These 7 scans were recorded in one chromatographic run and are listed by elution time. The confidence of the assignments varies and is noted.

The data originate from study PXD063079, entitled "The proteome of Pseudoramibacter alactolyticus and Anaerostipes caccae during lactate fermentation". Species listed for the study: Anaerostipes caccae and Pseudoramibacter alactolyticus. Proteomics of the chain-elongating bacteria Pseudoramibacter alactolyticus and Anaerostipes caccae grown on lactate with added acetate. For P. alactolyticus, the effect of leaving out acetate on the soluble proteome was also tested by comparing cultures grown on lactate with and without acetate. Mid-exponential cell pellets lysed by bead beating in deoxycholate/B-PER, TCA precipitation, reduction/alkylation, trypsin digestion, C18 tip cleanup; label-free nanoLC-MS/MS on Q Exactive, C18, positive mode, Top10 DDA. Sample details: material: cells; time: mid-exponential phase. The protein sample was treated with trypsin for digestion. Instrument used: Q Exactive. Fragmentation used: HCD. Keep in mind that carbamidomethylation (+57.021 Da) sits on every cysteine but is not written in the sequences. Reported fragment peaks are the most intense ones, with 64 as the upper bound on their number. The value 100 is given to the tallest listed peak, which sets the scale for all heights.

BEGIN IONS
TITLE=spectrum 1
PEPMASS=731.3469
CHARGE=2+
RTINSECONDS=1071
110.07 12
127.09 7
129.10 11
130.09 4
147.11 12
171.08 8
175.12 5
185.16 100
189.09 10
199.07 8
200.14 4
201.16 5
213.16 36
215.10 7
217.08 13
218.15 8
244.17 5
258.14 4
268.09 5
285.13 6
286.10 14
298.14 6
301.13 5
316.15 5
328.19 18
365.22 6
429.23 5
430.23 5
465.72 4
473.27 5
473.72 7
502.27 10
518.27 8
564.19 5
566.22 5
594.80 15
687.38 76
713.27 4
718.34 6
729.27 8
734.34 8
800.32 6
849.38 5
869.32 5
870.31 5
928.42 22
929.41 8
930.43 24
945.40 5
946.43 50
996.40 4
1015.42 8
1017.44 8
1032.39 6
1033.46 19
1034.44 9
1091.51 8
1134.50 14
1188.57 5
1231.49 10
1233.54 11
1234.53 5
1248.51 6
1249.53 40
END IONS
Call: LVDTSPDSEH(+15.99)FAK, favoured, 65%; alternatively LVDTSP(+15.99)DSEHFAK, outside chance, 5%
These differ only in where the modification sits.
Fragment annotation (first sequence): imm H at 110.07, y(1)-H2O at 129.10, y(1)-NH3 at 130.09, y(1) at 147.11, internal TS-H2O at 171.08, a(2) at 185.16, internal TS at 189.09, internal DT-H2O at 199.07, y(2)-H2O at 200.14, b(2) at 213.16, internal VD at 215.10, internal DT at 217.08, y(2) at 218.15, internal VDT-H2O at 298.14, internal H(+15.99)F at 301.13, internal VDT at 316.15, b(3) at 328.19, y(3) at 365.22, b(4) at 429.23, y(8)(2+) at 473.72, y(4) at 518.27, y(6) at 734.34, y(8)-H2O at 928.42, y(8)-NH3 at 929.41, y(8) at 946.43, y(9) at 1033.46, y(10) at 1134.50, y(11) at 1249.53

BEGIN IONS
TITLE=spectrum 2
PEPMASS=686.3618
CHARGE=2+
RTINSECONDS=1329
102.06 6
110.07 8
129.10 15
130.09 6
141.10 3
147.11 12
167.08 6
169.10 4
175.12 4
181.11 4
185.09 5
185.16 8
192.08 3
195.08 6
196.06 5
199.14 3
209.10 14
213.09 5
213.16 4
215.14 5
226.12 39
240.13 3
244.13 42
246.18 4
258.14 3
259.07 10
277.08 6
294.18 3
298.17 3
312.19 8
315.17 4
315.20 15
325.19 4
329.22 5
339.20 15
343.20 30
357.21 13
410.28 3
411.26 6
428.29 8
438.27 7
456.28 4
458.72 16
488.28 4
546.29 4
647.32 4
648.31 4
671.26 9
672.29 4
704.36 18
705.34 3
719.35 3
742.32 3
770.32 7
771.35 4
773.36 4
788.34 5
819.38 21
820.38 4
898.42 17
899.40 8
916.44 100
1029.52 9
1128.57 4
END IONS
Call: GSVVLPN(+0.98)GTGNEVK, secure, 98%
Fragment annotation: imm E at 102.06, y(1)-H2O at 129.10, y(1)-NH3 at 130.09, y(1) at 147.11, internal PN(+0.98)-CO at 185.09, internal VL-CO at 185.16, internal VV at 199.14, internal PN(+0.98) at 213.09, internal VL at 213.16, b(3)-H2O at 226.12, b(3) at 244.13, y(2) at 246.18, a(4) at 315.20, b(4)-H2O at 325.19, b(4) at 343.20, y(3)-H2O at 357.21, a(5) at 428.29, b(5)-H2O at 438.27, b(5) at 456.28, y(9)(2+) at 458.72, y(5) at 546.29, y(7) at 704.36, y(8) at 819.38, y(9)-H2O at 898.42, y(9)-NH3 at 899.40, y(9) at 916.44, y(10) at 1029.52

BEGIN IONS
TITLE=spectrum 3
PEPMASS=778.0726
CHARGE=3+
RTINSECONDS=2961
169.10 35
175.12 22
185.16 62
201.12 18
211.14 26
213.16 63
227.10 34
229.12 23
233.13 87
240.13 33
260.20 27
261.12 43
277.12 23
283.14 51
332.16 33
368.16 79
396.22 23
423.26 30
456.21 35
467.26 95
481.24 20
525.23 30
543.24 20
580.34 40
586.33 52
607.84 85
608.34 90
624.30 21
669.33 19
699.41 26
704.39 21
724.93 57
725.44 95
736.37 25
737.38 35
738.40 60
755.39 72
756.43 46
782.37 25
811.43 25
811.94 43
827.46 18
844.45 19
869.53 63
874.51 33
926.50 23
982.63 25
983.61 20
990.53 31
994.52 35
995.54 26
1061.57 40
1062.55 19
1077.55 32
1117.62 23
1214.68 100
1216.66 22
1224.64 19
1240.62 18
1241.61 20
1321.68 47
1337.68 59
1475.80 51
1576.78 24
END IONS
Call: FYGLVEFPYPSGVGLHVGHVR via the M+2 peak, probable, 90%
Fragment annotation: y(1) at 175.12, a(2) at 283.14, b(3) at 368.16, b(4) at 481.24, y(12)(2+) at 607.84, y(12)(2+)+i at 608.34, y(6) at 704.39, y(15)(2+) at 811.43, y(15)(2+)+i at 811.94, y(8) at 874.51, y(11) at 1117.62, y(12) at 1214.68

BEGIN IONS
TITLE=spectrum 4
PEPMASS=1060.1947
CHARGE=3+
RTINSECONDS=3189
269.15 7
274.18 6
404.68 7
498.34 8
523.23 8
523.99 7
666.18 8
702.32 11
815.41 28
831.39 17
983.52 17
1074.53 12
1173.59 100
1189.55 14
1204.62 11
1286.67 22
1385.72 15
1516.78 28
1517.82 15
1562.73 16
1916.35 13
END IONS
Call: RGEEMVISTADSATNVMVIPTNEELMIAR via the M+1 peak, probable, 90%
Fragment annotation: b(6) at 702.32, b(7) at 815.41, b(16)(2+) at 831.39, b(10) at 1074.53, y(10) at 1173.59, b(11) at 1189.55, y(11) at 1286.67, y(12) at 1385.72, y(13) at 1516.78, b(15) at 1562.73

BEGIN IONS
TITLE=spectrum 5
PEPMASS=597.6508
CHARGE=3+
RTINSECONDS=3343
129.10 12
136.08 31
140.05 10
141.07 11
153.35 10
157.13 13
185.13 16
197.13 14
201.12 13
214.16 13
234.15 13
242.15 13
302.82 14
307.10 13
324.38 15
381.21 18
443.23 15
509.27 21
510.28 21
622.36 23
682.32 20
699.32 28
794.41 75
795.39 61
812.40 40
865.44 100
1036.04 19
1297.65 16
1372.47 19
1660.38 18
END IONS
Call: QIEVDNLIAGDIGAFSK via the M+1 peak, secure, 99%
Fragment annotation: y(1)-H2O at 129.10, internal IA-CO at 157.13, internal IA at 185.13, a(2) at 214.16, y(2) at 234.15, b(2) at 242.15, y(3) at 381.21, y(5) at 509.27, y(5)+i at 510.28, y(6) at 622.36, b(6)-NH3 at 682.32, b(6) at 699.32, y(8) at 794.41, b(7)-NH3 at 795.39, b(7) at 812.40, y(9) at 865.44

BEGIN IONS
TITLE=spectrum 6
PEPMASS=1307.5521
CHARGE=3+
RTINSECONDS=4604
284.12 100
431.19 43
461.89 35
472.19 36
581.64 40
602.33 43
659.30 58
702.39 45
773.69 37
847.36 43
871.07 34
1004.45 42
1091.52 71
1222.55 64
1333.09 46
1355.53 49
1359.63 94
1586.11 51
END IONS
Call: MGPGEFLDTM(+15.99)ICDGLEDTFN(+0.98)HYHMGMTAENIAER via the M+1 peak, uncertain, 45%; alternatively MGPGEFLDTM(+15.99)ICDGLEDTFNHYHMGMTAENIAER via the M+2 peak, outside chance, 10%
The extra dalton could be deamidation or an isotope peak.
Fragment annotation (first sequence): internal PGE at 284.12, internal PGEF at 431.19, b(5) at 472.19, y(5) at 602.33, internal PGEFLD at 659.30, b(8) at 847.36, y(10) at 1091.52, y(11) at 1222.55, y(12) at 1359.63, b(28)-H2O(2+) at 1586.11

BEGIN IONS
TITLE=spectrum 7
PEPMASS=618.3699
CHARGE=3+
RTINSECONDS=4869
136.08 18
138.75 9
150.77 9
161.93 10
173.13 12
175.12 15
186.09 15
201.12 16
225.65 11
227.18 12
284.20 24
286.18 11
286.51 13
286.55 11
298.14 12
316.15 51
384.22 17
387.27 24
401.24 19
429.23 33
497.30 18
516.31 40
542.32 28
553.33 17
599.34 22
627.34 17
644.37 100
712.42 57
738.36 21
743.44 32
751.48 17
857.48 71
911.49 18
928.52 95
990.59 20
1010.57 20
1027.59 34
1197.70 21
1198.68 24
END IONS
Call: LSDLILGIVANVQEVIR via the M+1 peak, secure, 99%
Fragment annotation: a(2) at 173.13, y(1) at 175.12, internal AN at 186.09, b(2) at 201.12, internal LI at 227.18, internal ILG at 284.20, b(3)-H2O at 298.14, b(3) at 316.15, internal VANV at 384.22, y(3) at 387.27, a(4) at 401.24, b(4) at 429.23, y(4) at 516.31, b(5) at 542.32, y(5)-NH3 at 627.34, y(5) at 644.37, b(7) at 712.42, y(6) at 743.44, y(7) at 857.48, y(8)-NH3 at 911.49, y(8) at 928.52, y(9)-NH3 at 1010.57, y(9) at 1027.59, y(11) at 1197.70